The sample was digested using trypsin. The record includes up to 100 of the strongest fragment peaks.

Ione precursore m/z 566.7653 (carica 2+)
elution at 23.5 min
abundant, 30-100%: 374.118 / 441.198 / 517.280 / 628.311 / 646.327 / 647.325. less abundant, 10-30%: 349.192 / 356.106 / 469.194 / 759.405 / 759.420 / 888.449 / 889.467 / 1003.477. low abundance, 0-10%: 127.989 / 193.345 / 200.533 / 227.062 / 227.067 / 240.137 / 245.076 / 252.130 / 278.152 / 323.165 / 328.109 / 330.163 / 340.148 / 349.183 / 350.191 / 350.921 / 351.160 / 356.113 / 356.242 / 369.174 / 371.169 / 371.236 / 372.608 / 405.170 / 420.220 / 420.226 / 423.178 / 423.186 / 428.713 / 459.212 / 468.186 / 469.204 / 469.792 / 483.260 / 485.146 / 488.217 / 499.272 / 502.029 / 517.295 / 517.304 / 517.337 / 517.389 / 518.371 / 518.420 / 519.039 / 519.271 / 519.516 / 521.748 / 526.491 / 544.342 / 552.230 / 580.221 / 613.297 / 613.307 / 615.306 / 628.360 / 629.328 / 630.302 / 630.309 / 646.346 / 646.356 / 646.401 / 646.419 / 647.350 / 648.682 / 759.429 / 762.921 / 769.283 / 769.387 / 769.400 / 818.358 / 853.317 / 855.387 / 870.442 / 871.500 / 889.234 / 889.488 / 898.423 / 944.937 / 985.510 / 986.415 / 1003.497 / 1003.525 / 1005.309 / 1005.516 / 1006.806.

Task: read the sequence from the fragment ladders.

At charge 2+, a precursor m/z of 566.7653 gives a neutral mass of 1131.516 Da.

y series, read from the C-terminus, beginning at water plus a proton (19.018):
y2 278.152: +259.134 = a gap that fits K + M (order open)
y3 349.192: +71.040 = A
y4 420.226: +71.034 = A
y5 517.280: +97.054 = P
y6 646.327: +129.047 = E
y7 759.405: +113.078 = L/I
y8 888.449: +129.044 = E
y9 1003.477: +115.028 = D
From the end of the y ladder to the whole peptide (MH+): 129.05 = E

b series, N-terminal end first, starting from the mass of a proton (1.007):
b2 245.076: +244.069 = a gap that fits D + E, or M(+15.99) + P (order open)
b3 374.118: +129.042 = E
b? 855.387: +481.269 = a stretch that the mass alone does not identify
b? 986.415: +131.028 = M
The gap from the last b ion to the whole peptide (MH+, less water) is 128.10, which corresponds to K

The matched peptide is EDEIEPAAMK, calculated mass 1131.512 Da. The ladders do not distinguish L from I.

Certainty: confident, 99%
Identified fragments:
227.067: b2-H2O+
245.076: b2+
278.152: y2+
349.192: y3+
356.106: b3-H2O+
369.174: internal EPAA
374.118: b3+
420.226: y4+
469.194: b4-H2O+
517.280: y5+
628.311: y6-H2O+
646.327: y6+
759.405: y7+
855.387: b8+
870.442: y8-H2O+
888.449: y8+
986.415: b9+
1003.477: y9+